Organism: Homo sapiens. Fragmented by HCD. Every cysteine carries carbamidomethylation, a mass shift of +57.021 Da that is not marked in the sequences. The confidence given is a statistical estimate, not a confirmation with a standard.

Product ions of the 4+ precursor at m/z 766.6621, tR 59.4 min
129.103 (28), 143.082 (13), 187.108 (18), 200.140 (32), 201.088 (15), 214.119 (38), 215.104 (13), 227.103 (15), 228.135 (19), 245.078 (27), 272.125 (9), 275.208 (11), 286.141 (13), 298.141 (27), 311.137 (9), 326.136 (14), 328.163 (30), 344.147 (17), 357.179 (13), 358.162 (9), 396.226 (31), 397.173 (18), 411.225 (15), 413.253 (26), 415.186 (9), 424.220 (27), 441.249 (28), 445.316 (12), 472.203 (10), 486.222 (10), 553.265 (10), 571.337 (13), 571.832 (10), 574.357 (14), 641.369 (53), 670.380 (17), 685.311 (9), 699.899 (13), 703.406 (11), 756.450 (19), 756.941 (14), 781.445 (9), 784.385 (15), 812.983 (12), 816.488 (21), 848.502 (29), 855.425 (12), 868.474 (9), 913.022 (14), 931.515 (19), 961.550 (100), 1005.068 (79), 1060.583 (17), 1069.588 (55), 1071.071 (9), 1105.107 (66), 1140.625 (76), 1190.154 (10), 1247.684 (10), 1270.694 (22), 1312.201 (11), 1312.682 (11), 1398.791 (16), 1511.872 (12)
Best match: GGVNIEDVAAESPEAIIKEPIDIEEGIKK
Est. probability: 99%
Mods: none
Calculated monoisotopic mass: 3062.6023 Da
Explained intensity: 88%
Cleavages seen: 22 of 28
Protein: Succinate--CoA ligase [ADP-forming] subunit beta, mitochondrial (SUCLA2, Q9P2R7)
Protein's organism: Homo sapiens
Peaks accounted for: 129.103 y1-H2O, 143.082 internal AA, 187.108 internal DV-CO, 200.140 internal NI-CO, 201.088 internal AE, 214.119 b3, 215.104 internal DV, 227.103 internal PE, 228.135 internal NI, 245.078 internal ED, 272.125 internal AAE, 275.208 y2, 286.141 internal DVA, 298.141 internal PEA, 311.137 b4-NH3, 326.136 internal EDV-H2O, 328.163 b4, 344.147 internal EDV, 357.179 internal NIE, 358.162 internal IED, 411.225 internal PEAI, 413.253 a5, 415.186 internal EDVA, 424.220 b5-NH3, 441.249 b5, 445.316 y4, 472.203 internal NIED, 553.265 b6-NH3, 574.357 y5, 641.369 y17+++, 670.380 y18+++, 699.899 y12++, 703.406 y6, 784.385 b8, 812.983 y14++, 816.488 y7, 848.502 y15++, 855.425 b9, 913.022 y16++, 931.515 y8, 961.550 y17++, 1005.068 y18++, 1060.583 y19-H2O++, 1069.588 y19++, 1105.107 y20++, 1140.625 y21++, 1190.154 y22++, 1247.684 y23++, 1270.694 y11, 1312.201 y24++, 1398.791 y12, 1511.872 y13